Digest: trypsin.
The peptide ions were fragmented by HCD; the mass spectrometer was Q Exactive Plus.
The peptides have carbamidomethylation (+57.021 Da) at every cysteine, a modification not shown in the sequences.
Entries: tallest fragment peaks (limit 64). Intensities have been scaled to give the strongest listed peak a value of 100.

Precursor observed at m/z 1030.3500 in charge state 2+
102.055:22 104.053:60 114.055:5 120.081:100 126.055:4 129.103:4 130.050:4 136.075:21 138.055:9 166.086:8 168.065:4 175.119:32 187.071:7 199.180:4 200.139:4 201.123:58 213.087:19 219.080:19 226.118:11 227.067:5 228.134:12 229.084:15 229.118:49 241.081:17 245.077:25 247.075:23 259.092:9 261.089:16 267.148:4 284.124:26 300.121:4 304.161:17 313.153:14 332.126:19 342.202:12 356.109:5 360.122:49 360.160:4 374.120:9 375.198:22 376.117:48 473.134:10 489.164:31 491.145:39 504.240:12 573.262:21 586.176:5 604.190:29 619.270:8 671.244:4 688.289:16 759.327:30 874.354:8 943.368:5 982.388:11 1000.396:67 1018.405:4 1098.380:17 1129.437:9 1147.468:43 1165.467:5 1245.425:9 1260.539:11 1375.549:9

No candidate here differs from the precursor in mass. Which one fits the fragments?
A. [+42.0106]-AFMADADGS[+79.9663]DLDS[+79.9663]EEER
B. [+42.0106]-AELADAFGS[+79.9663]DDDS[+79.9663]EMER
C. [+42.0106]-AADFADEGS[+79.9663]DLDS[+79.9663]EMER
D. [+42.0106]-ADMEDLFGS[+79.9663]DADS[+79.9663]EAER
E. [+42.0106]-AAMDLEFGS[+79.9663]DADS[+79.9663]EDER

Answer: D ([+42.0106]-ADMEDLFGS[+79.9663]DADS[+79.9663]EAER).

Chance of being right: 99%
Assigned peaks:
120.08 imm F
104.05 imm M
201.12 int. DL-28
360.12 b3
229.12 int. DL
376.12 int. DME
491.15 int. DMED
175.12 y1
489.16 b4
759.33 y7-98
604.19 b5
245.08 int. ED
247.08 int. DM
102.06 imm E
375.20 y3
573.26 y5-98
219.08 int. DM-28
332.13 a3
1098.38 y10-98
304.16 y2
688.29 y6-98
261.09 int. ME
229.08 b2
504.24 y4
874.35 y8-98
187.07 int. DA
227.07 int. ED-18
586.18 b5-18
114.06 b1
671.24 y5